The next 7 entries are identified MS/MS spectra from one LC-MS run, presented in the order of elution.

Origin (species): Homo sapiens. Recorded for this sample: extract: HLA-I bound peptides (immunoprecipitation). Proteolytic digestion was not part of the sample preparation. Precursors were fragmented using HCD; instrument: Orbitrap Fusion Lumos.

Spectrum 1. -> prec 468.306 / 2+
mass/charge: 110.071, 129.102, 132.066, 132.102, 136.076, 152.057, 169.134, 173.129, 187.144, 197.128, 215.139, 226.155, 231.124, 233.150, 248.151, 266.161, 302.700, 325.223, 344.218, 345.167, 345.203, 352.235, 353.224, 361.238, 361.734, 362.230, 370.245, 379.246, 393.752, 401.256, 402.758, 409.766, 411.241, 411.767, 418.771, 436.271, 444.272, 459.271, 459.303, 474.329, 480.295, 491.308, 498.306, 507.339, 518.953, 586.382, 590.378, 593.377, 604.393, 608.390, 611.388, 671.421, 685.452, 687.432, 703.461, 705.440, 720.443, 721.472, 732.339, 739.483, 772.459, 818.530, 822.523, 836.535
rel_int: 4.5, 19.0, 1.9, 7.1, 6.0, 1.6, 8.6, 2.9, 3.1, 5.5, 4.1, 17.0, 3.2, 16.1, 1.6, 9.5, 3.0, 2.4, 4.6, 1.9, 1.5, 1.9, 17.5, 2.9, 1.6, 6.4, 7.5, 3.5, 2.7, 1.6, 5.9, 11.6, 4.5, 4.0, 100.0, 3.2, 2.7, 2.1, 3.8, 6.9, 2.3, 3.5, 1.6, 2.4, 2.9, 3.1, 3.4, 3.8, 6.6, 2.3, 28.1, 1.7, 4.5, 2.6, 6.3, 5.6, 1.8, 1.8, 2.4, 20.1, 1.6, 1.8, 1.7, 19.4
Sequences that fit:
#1 VPKHKLTL [99%]
Modified residues: none
Source protein: Ubiquitin carboxyl-terminal hydrolase 4 (USP4, Q13107)
Organism: Homo sapiens
Measured neutral mass: 934.597 Da
Ion assignments: imm(H) 110.071 | y1 132.102 | a2 169.134 | b2 197.128 | y2-H2O 215.139 | int PK 226.155 | y2 233.150 | int KH 266.161 | b3 325.223 | b6++ 352.235 | y6-H2O++ 361.238 | y6-NH3++ 361.734 | y6++ 370.245 | int HKL 379.246 | b7-H2O++ 393.752 | b7++ 402.758 | y7-H2O++ 409.766 | y7++ 418.771 | b4-H2O 444.272 | parent-H2O++ 459.303 | y4 474.329 | int HKLT 480.295 | int PKHK 491.308 | int KHKL 507.339 | b5 590.378 | y5-H2O 593.377 | int PKHKL 604.393 | y5 611.388 | b6-H2O 685.452 | b6 703.461 | int PKHKLT 705.440 | y6-H2O 721.472 | y6 739.483 | y7-H2O 818.530 | y7 836.535

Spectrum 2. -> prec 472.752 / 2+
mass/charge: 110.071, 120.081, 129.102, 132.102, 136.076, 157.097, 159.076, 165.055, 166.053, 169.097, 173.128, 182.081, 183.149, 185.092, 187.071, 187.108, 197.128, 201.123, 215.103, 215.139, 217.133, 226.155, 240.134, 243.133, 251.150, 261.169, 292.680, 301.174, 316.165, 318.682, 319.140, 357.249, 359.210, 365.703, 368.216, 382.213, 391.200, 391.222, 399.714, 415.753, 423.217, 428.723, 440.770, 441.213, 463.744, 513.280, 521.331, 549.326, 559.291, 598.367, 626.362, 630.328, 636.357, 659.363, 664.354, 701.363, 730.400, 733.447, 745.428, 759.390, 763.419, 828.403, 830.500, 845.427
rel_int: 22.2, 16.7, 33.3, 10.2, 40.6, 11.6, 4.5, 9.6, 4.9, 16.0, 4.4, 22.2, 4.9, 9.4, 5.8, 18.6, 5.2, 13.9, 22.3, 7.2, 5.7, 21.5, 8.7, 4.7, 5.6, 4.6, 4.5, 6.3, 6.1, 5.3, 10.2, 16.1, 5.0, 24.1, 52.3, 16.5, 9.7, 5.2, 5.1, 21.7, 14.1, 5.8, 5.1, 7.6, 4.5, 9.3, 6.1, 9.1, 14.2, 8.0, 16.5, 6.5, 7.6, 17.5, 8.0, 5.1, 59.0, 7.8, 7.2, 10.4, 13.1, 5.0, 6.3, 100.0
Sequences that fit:
#1 VDAARLHY [99%]
Modified residues: none
Source protein: WASH complex subunit 4 (WASHC4, Q2M389)
Organism: Homo sapiens
Measured neutral mass: 943.489 Da
Ion assignments: imm(H) 110.071 | imm(Y) 136.076 | int DA-CO 159.076 | y1 182.081 | int DA 187.071 | a2 187.108 | b2 215.103 | int LH 251.150 | y2 319.140 | y6++ 365.703 | b7++ 382.213 | y7++ 423.217 | parent-H2O++ 463.744 | b5 513.280 | a6 598.367 | b6 626.362 | y5 659.363 | y6 730.400 | b7 763.419 | y7-NH3 828.403 | y7 845.427
Looks chimeric with: FPAAPAPKM[Oxidation], charge 2, m/z 473.25; its peaks: y1 166.053 | b3 316.165 | y3 391.200 | y5 559.291 | y6 630.328 | y7 701.363

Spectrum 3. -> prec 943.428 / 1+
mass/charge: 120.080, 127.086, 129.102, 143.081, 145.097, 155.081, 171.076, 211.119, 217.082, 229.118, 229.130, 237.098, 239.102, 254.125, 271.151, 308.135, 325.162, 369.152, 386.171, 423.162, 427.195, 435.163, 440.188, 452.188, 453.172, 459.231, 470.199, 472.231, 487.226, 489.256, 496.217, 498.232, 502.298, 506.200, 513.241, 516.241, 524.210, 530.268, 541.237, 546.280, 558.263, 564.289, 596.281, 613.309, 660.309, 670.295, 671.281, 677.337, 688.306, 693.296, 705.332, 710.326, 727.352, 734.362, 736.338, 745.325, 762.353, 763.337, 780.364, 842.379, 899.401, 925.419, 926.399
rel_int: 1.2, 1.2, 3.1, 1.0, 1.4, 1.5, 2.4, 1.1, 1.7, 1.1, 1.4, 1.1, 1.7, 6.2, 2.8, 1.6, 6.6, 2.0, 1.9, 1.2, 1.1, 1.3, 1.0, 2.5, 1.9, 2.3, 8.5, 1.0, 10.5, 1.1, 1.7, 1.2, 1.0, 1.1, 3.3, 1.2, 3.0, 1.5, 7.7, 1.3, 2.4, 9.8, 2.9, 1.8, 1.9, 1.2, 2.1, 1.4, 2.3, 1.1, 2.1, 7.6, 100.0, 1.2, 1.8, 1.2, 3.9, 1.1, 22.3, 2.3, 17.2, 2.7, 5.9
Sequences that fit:
#1 TDNRAFGY [99%]
Modified residues: none
Source protein: Disabled homolog 2 (DAB2, P98082)
Organism: Homo sapiens
Measured neutral mass: 942.421 Da
Ion assignments: imm(F) 120.080 | b2 217.082 | y2 239.102 | int NR 271.151 | y3 386.171 | a4 459.231 | b4-NH3 470.199 | b4 487.226 | int NRAF 489.256 | a5 530.268 | b5-NH3 541.237 | b5 558.263 | y5-NH3 596.281 | y5 613.309 | a6 677.337 | b6-NH3 688.306 | b6 705.332 | y6-NH3 710.326 | y6 727.352 | a7 734.362 | b7-NH3 745.325 | b7 762.353 | y7 842.379 | parent-H2O 925.419 | parent-NH3 926.399

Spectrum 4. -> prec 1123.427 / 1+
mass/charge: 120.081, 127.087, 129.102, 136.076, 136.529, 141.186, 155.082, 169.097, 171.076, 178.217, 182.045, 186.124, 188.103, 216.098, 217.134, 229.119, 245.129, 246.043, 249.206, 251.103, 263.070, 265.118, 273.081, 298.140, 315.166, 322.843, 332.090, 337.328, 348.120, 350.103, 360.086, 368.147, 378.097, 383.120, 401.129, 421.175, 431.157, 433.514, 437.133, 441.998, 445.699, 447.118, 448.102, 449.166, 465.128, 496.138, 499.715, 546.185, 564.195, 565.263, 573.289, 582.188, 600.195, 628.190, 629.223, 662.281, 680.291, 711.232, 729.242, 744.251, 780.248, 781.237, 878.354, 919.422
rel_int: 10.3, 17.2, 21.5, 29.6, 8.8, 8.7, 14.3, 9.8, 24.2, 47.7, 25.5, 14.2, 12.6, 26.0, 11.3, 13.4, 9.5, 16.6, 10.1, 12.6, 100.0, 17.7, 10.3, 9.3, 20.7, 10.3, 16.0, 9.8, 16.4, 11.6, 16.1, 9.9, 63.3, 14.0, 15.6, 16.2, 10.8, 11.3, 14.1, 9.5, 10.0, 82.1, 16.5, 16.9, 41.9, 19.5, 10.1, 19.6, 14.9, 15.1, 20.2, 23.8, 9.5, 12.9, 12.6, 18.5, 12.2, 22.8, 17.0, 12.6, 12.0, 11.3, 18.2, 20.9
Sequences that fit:
#1 DM[Oxidation]DSYTNVY [99%]
Modified residues: oxidation on M2
Measured neutral mass: 1122.420 Da
Ion assignments: imm(Y) 136.076 | b2 263.070 | int TNV 315.166 | a3 350.103 | b3 378.097 | b4-CH4SO 401.129 | a4 437.133 | b4-H2O 447.118 | b4 465.128 | b5-CH4SO 564.195 | a5 600.195 | b5 628.190 | b6-H2O 711.232 | b6 729.242 | b8-CH4SO 878.354

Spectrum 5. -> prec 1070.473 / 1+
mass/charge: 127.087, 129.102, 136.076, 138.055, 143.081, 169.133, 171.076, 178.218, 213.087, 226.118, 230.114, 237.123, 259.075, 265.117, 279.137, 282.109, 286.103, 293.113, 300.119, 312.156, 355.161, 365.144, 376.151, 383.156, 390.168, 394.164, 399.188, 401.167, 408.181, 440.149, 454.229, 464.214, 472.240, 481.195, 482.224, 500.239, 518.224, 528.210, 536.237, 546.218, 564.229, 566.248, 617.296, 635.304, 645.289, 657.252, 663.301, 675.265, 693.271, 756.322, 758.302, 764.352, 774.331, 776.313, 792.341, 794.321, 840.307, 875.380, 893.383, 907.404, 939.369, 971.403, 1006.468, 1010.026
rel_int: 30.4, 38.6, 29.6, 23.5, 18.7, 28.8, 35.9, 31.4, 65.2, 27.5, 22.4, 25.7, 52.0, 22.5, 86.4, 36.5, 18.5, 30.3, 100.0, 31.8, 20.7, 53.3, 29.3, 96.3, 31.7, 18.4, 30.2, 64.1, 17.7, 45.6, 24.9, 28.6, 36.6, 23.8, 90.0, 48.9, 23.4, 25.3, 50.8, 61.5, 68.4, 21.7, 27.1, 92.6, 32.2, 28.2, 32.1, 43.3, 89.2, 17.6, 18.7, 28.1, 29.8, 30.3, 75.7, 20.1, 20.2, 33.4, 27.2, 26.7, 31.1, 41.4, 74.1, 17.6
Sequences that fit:
#1 VPDSTYEM[Oxidation]I [99%]
Modified residues: oxidation on M8
Source protein: 26S proteasome regulatory subunit 8 (PSMC5, P62195)
Organism: Homo sapiens
Measured neutral mass: 1069.466 Da
Ion assignments: imm(Y) 136.076 | a2 169.133 | y2 279.137 | int PDS-H2O 282.109 | int PDS 300.119 | b3 312.156 | int TYE-H2O 376.151 | y3-H2O 390.168 | int TYE 394.164 | b4 399.188 | int PDST 401.167 | y3 408.181 | int YEM[Oxidation] 440.149 | a5 472.240 | int STYE 481.195 | b5-H2O 482.224 | b5 500.239 | int PDSTY 564.229 | a6 635.304 | b6-H2O 645.289 | b6 663.301 | int PDSTYE 693.271 | a7 764.352 | b7-H2O 774.331 | b7 792.341 | b8-CH4SO 875.380 | y8-CH4SO 907.404 | b8 939.369 | y8 971.403 | parent-CH4SO 1006.468

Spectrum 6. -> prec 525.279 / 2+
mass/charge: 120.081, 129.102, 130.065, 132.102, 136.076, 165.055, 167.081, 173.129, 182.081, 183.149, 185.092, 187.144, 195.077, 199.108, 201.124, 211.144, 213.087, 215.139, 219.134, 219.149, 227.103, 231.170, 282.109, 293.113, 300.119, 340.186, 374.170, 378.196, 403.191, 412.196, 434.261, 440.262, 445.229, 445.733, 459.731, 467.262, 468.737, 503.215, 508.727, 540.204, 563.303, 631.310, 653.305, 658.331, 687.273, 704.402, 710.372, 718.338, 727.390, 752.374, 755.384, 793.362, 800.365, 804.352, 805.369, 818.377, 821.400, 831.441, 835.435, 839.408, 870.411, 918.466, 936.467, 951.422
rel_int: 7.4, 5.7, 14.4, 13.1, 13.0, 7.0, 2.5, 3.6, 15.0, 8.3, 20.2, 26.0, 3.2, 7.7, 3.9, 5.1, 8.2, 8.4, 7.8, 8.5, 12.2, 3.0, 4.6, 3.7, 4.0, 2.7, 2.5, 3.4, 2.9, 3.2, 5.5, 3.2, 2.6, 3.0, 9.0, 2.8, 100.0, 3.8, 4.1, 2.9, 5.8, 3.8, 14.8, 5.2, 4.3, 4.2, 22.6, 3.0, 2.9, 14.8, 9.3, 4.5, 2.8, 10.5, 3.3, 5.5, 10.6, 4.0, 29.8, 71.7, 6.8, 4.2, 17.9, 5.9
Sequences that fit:
#1 LPEFEKSSL [99%]
Modified residues: none
Source protein: Transmembrane protein 131 (TMEM131, Q92545)
Organism: Homo sapiens
Measured neutral mass: 1048.543 Da
Ion assignments: imm(F) 120.081 | y1 132.102 | a2 183.149 | int PE-CO 199.108 | y2-H2O 201.124 | b2 211.144 | y2 219.134 | int PE 227.103 | b3 340.186 | int PEF 374.170 | y4 434.261 | b8++ 459.731 | y8++ 468.737 | int PEFE 503.215 | y5 563.303 | int PEFEK 631.310 | y6 710.372 | int PEFEKS 718.338 | y7-H2O 821.400 | y7 839.408 | y8 936.467

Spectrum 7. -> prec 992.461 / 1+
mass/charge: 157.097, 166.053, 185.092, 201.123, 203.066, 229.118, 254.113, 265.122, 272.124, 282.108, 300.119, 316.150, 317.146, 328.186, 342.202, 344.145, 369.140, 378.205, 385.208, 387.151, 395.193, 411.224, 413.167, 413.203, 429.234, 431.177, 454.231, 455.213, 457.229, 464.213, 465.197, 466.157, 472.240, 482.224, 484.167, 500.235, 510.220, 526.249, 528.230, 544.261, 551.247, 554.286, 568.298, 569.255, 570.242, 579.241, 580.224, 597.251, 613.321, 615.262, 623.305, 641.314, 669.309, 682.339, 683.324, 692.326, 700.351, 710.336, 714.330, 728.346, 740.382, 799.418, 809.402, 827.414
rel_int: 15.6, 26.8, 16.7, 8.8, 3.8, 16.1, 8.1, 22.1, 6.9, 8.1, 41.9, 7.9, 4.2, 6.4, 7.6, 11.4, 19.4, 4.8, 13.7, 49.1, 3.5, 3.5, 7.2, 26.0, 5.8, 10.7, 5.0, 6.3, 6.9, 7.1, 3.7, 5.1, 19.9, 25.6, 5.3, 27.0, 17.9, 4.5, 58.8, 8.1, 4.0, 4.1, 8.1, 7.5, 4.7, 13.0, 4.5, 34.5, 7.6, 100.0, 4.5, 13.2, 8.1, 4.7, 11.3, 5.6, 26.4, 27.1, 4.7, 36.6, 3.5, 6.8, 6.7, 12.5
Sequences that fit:
#1 SPSDLDLVM[Oxidation] [99%]
Modified residues: oxidation on M9
Source protein: Lambda-crystallin homolog (CRYL1, Q9Y2S2)
Organism: Homo sapiens
Measured neutral mass: 991.454 Da
Ion assignments: a2 157.097 | y1 166.053 | b2 185.092 | y2-CH4SO 201.123 | int SD 203.066 | int DL 229.118 | y2 265.122 | b3 272.124 | int PSD-H2O 282.108 | int PSD 300.119 | int SDL 316.150 | int DLV 328.186 | int LDL 342.202 | int DLD 344.145 | b4-H2O 369.140 | y3 378.205 | b4 387.151 | int PSDL 413.203 | y4-CH4SO 429.234 | int SDLD 431.177 | int DLDL 457.229 | a5 472.240 | b5-H2O 482.224 | b5 500.235 | int PSDLD 528.230 | b6-H2O 597.251 | b6 615.262 | int PSDLDL 641.314 | a7 700.351 | b7-H2O 710.336 | b7 728.346 | a8 799.418 | b8-H2O 809.402 | b8 827.414